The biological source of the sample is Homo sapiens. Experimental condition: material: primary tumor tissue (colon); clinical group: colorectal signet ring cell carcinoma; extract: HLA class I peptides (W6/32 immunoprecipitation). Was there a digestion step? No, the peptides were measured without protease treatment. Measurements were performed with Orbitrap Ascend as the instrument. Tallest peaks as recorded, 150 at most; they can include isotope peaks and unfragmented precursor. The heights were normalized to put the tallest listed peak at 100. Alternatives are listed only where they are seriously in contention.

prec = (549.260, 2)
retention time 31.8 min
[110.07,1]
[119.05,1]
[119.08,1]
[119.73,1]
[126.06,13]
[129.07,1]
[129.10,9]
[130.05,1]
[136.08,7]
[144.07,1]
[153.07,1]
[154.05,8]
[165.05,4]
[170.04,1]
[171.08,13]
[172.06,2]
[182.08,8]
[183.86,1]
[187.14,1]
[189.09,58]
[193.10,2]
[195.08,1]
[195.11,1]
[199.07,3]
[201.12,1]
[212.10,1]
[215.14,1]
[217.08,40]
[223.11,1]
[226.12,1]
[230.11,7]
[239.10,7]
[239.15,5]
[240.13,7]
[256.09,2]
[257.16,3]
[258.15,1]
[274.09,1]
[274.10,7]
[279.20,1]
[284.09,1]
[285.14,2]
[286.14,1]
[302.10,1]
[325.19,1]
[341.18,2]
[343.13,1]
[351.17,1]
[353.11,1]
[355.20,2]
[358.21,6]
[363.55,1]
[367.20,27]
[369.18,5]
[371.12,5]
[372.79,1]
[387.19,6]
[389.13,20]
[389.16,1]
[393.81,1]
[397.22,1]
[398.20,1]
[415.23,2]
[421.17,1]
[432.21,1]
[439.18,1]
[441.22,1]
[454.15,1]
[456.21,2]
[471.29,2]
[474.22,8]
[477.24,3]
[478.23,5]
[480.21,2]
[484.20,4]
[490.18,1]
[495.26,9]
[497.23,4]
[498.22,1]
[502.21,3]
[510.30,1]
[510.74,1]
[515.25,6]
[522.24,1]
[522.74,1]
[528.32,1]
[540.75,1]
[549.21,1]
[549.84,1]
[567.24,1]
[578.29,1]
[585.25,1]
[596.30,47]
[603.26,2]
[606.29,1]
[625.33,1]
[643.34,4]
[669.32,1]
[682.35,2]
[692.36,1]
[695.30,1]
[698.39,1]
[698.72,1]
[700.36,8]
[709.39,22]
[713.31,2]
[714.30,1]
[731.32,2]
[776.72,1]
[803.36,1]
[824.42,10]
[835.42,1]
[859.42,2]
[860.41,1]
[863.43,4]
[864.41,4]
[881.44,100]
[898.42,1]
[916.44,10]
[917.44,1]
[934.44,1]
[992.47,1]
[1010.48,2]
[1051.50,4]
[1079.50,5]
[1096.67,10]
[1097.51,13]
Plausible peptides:
#1 SEGDITQKGY	confident, 99%
Elemental formula: C46H72N12O19
Explained intensity: 75%
Backbone bonds with an ion: 9 of 9
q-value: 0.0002
Order taken from the database: none
Fragment assignments: 182.08 y1 | 239.10 y2 | 367.20 y3 | 495.26 y4 | 596.30 y5 | 709.39 y6 | 355.20 y6++ | 824.42 y7 | 881.44 y8 | 441.22 y8++ | 1010.48 y9 | 217.08 b2 | 274.10 b3 | 389.13 b4 | 502.21 b5 | 603.26 b6 | 731.32 b7 | 859.42 b8 | 916.44 b9 | 477.24 y4-H2O | 478.23 y4-NH3 | 578.29 y5-H2O | 692.36 y6-NH3 | 863.43 y8-H2O | 864.41 y8-NH3 | 992.47 y9-H2O | 497.23 y9-NH3++ | 199.07 b2-H2O | 256.09 b3-H2O | 371.12 b4-H2O | 484.20 b5-H2O | 585.25 b6-H2O | 713.31 b7-H2O | 898.42 b9-H2O | 189.09 a2 | 474.22 a5 | 540.75 parent-NH3++ | 1097.51 parent | 187.14 int(IT-CO) | 212.10 int(TQ-H2O) | 215.14 int(IT) | 230.11 int(TQ) | 257.16 int(QK) | 284.09 int(EGD-H2O) | 286.14 int(GDI) | 302.10 int(EGD) | 358.21 int(TQK) | 387.19 int(GDIT) | 415.23 int(TQKG) | 471.29 int(ITQK) | 136.08 imm(Y) | 860.41 b8 iso1 | 917.44 b9 iso1